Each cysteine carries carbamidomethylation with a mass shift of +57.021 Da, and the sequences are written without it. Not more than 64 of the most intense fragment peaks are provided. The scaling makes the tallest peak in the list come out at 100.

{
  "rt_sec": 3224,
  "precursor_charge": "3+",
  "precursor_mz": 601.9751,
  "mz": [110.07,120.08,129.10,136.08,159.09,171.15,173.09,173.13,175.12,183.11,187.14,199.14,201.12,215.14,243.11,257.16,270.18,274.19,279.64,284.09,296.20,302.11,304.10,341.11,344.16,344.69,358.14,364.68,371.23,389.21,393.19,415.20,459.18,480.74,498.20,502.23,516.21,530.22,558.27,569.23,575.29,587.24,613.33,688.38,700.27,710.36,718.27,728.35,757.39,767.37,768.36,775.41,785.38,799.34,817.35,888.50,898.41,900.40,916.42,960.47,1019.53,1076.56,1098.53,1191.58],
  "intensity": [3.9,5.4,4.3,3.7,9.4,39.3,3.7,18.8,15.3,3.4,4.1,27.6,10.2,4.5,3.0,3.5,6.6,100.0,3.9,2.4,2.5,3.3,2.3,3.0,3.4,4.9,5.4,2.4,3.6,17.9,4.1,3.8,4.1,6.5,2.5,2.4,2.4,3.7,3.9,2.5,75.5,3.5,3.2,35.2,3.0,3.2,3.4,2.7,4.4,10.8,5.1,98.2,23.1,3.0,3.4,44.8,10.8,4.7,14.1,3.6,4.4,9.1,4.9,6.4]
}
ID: VVATGGQDGMLSIWDVR
Confidence in the match: 99%
Chemical formula: C78H126N22O25S
Theoretical neutral mass: 1802.8985 Da
Cleavages seen: 13 of 16
From protein: Nucleoporin Nup43 (NUP43, Q8NFH3)
Location: 232-248
Organism: Homo sapiens
Precursor neutral mass: 1802.903 Da
Order not fixed by the main ion series: G5-Q7
Peak labels: y1 +R (175.12) | y2 +V (274.19) | y3 +D (389.21) | y4 +W (575.29) | y5 +I (688.38) | y5 2+ (344.69) | y6 +S (775.41) | y7 +L (888.50) | y8 +M (1019.53) | y9 +G (1076.56) | y10 +D (1191.58) | b2 +VV (199.14) | b3 +A (270.18) | b4 +T (371.23) | b7 +GGQ (613.33) | b9 +DG (785.38) | b10 +M (916.42) | y2-NH3 (257.16) | y4-NH3 (558.27) | y4-NH3 2+ (279.64) | y6-H2O (757.39) | b9-H2O (767.37) | b9-NH3 (768.36) | b10-H2O (898.41) | b12-H2O (1098.53) | a2 (171.15) | int. AT (173.09) | int. LS-CO (173.13) | int. LS-H2O (183.11) | int. LS (201.12) | int. GGQ (243.11) | int. WD (302.11) | int. DGM (304.10) | int. TGGQ (344.16) | int. GGQD (358.14) | int. IWD (415.20) | int. SIWD (502.23) | immonium W (159.09)

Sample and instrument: Organism: Homo sapiens. The method of fragmentation was HCD.